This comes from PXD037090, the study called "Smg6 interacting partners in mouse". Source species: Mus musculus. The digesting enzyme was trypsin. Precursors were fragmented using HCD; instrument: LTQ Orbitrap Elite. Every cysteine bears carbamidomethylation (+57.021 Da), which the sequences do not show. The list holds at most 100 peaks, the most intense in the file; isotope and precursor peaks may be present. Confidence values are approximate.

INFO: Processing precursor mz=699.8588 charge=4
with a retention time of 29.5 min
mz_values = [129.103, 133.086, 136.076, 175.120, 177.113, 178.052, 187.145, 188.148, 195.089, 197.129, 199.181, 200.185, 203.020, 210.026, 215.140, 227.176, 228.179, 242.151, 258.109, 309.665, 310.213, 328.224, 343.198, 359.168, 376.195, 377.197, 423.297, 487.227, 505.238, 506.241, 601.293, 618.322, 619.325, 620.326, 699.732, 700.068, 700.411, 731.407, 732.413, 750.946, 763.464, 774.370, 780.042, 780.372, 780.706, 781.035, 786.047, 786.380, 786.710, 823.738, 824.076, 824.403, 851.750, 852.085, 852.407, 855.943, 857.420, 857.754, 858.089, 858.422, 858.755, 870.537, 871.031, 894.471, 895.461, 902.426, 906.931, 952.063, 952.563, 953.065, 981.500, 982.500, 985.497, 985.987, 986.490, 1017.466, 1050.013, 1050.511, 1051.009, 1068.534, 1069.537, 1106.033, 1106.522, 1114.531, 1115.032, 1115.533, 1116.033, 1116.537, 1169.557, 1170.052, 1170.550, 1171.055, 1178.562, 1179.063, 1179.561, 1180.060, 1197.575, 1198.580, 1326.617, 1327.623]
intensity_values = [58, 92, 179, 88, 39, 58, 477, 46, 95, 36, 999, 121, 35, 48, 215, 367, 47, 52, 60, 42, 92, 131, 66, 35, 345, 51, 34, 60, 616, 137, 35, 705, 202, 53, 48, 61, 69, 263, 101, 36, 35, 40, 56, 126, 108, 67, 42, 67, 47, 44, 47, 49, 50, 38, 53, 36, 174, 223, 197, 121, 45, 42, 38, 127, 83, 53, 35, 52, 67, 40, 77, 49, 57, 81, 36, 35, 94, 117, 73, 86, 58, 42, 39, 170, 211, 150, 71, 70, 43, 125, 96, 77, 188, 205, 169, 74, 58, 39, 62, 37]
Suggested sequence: IITLQEEMERVKEESSYLLESNR
Reliability: 99%
Formula: C119H198N32O43S | Bonds covered: 16 of 22 | From protein: Protein RUFY3 (Rufy3, Q9D394) | Position in protein: 306-328 | Residues the ladder does not order: M8-K12, S21-N22
Peak annotations: 175.120 [y_1], 376.195 [y_3], 505.238 [y_4], 618.322 [y_5], 309.665 [y_5^2+], 731.407 [y_6], 894.471 [y_7], 981.500 [y_8], 1068.534 [y_9], 1197.575 [y_10], 1326.617 [y_11], 985.497 [y_16^2+], 1050.013 [y_17^2+], 1114.531 [y_18^2+], 1178.562 [y_19^2+], 786.047 [y_19^3+], 823.738 [y_20^3+], 857.420 [y_21^3+], 227.176 [b_2], 328.224 [b_3], 359.168 [y_3-NH3], 487.227 [y_4-H2O], 601.293 [y_5-NH3], 1169.557 [y_19-H2O^2+], 1170.052 [y_19-NH3^2+], 310.213 [b_3-H2O], 423.297 [b_4-H2O], 855.943 [b_14-H2O^2+], 199.181 [a_2], 187.145 [int(IT-CO)], 197.129 [int(IT-H2O)], 215.140 [int(IT)], 242.151 [int(LQ)], 258.109 [int(QE)], 343.198 [int(TLQ)], 136.076 [immonium Y], 188.148 [int(IT-CO) M+1], 200.185 [a_2 M+1], 228.179 [b_2 M+1], 377.197 [y_3 M+1], 506.241 [y_4 M+1], 619.325 [y_5 M+1], 620.326 [y_5 M+2], 732.413 [y_6 M+1], 786.380 [y_19^3+ M+1], 786.710 [y_19^3+ M+2], 824.076 [y_20^3+ M+1], 824.403 [y_20^3+ M+2], 857.754 [y_21^3+ M+1], 858.089 [y_21^3+ M+2], 858.422 [y_21^3+ M+3], 982.500 [y_8 M+1], 1050.511 [y_17^2+ M+1], 1051.009 [y_17^2+ M+2], 1069.537 [y_9 M+1], 1115.032 [y_18^2+ M+1], 1115.533 [y_18^2+ M+2], 1116.033 [y_18^2+ M+3], 1170.550 [y_19-NH3^2+ M+1], 1171.055 [y_19-NH3^2+ M+2], 1179.063 [y_19^2+ M+1], 1179.561 [y_19^2+ M+2], 1180.060 [y_19^2+ M+3], 1198.580 [y_10 M+1], 1327.623 [y_11 M+1]